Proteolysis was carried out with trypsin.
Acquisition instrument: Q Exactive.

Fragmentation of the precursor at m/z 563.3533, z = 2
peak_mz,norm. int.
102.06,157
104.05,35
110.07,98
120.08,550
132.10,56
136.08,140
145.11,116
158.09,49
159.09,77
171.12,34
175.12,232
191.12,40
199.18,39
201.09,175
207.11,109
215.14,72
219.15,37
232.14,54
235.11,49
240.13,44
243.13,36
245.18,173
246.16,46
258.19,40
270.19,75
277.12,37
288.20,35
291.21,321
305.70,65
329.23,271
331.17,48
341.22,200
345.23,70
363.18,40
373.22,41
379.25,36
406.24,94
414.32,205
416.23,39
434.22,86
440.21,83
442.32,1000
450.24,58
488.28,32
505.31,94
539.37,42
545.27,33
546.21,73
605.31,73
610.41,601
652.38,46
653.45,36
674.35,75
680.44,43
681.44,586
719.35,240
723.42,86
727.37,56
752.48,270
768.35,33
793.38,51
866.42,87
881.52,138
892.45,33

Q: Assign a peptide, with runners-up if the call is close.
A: (+144.10)-LALPAAAELL
Posterior probability: 99%

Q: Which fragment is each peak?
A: 102.06 is imm. E, 132.10 is y1, 145.11 is intact tag, 201.09 is internal-AE, 215.14 is internal-EL-CO, 240.13 is internal-PAA, 243.13 is internal-EL, 245.18 is y2, 258.19 is b1, 329.23 is b2, 414.32 is a3, 440.21 is internal-PAAAE, 442.32 is b3, 539.37 is b4, 610.41 is b5, 653.45 is a6, 681.44 is b6, 752.48 is b7, 881.52 is b8

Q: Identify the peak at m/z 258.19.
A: m/z 258.19 represents b1, namely the first residue (L), charge 1+.

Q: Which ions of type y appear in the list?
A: y1 and y2.